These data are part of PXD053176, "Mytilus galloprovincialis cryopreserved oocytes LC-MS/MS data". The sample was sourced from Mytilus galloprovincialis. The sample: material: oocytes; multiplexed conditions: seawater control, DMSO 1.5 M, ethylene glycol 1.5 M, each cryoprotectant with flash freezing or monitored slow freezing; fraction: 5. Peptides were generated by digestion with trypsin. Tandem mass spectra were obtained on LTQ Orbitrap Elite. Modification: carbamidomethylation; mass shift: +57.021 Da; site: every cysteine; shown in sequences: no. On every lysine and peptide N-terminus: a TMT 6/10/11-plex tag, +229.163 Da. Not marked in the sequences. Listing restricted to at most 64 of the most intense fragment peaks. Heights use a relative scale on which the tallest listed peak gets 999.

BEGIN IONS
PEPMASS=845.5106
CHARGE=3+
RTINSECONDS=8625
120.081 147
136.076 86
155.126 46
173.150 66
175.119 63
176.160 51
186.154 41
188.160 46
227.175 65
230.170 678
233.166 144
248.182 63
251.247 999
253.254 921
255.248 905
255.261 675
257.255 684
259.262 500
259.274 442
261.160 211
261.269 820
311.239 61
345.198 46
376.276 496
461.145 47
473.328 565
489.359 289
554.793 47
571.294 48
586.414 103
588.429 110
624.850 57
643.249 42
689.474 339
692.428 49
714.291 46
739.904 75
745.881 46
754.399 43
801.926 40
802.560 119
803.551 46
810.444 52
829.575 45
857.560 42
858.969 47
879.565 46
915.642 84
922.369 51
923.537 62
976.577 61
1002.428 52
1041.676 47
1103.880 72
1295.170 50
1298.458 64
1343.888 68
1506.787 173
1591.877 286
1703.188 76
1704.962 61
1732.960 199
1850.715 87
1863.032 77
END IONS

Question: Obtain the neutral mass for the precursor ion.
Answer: First m/z − 1.00728, then × 3: 2533.510 Da.

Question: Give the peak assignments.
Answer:
| m/z | ion |
|---|---|
| 376.276 | y1+ +K |
| 489.359 | y2+ +I |
| 588.429 | y3+ +V |
| 689.474 | y4+ +T |
| 802.560 | y5+ +I |
| 915.642 | y6+ +L |
| 879.565 | y11++ |
| 345.198 | b1+ +D |
| 1506.787 | b8+ |
| 810.444 | b9++ +L |
| 1732.960 | b10+ +L |
| 923.537 | b11++ +I |
| 692.428 | y10-NH3++ |
| 801.926 | b9-NH3++ |
| 1704.962 | a10+ |
| 120.081 | imm F |
| 230.170 | cleaved tag |

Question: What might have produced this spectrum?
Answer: DRFEKDEQLLITVIK
Probability: 99%

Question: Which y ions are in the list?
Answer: y1, y2, y3, y4, y5, y6 and y11.

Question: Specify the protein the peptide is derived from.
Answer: Translation initiation factor 5A (MGAL_10B070807, A0A8B6BUC5), residues 128 to 142.

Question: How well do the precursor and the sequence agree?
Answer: Calc. m/z 845.5102, error +0.5 ppm.